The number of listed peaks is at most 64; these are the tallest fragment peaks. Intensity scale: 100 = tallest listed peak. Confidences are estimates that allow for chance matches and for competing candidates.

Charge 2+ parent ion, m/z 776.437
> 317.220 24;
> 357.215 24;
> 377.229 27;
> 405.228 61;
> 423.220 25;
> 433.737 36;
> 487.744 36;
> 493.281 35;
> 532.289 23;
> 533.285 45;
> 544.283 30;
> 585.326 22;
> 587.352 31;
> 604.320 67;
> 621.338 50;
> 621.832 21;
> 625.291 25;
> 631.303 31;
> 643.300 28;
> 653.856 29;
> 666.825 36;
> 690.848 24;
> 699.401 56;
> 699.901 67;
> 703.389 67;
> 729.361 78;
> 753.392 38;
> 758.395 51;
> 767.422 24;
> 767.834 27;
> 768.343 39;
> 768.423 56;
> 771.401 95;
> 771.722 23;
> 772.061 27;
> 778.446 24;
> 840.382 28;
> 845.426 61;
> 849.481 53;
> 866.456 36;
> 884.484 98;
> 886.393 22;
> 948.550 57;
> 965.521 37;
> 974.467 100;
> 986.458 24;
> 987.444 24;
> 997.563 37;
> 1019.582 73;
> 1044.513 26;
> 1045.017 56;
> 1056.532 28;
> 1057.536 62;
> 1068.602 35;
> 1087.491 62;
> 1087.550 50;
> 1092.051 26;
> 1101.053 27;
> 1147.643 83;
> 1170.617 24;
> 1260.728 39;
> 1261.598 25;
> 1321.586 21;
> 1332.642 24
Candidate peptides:
1) PGHIQAVYVQNVVK, high, 99%
Modifications: none; Theoretical neutral mass: 1550.8569 Da; Explained intensity: 34%; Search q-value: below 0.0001; Source protein: AP-3 complex subunit delta-1 (AP3D1, O14617); Location: 515-528; Species: Homo sapiens; Precursor neutral mass: 1550.859 Da; Order not shown by the fragments: P1-G2, Q10-V12, V13-K14
Ions assigned: 1147.643 is y10 | 1019.582 is y9 | 604.320 is b6 | 703.389 is b7 | 699.901 is y12++ isotope | 405.228 is b4 | 948.550 is y8 | 699.401 is y12++ | 849.481 is y7 | 533.285 is b5 | 1260.728 is y11 | 965.521 is b9 | 866.456 is b8 | 433.737 is b8++ | 587.352 is y5 | 653.856 is b12++ | 377.229 is a4 | 767.422 is prec-H2O++

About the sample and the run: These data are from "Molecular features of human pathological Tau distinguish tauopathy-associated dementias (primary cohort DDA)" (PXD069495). The analysed material came from Homo sapiens. The proteins were cleaved with trypsin. What were the spectra measured on? timsTOF Pro.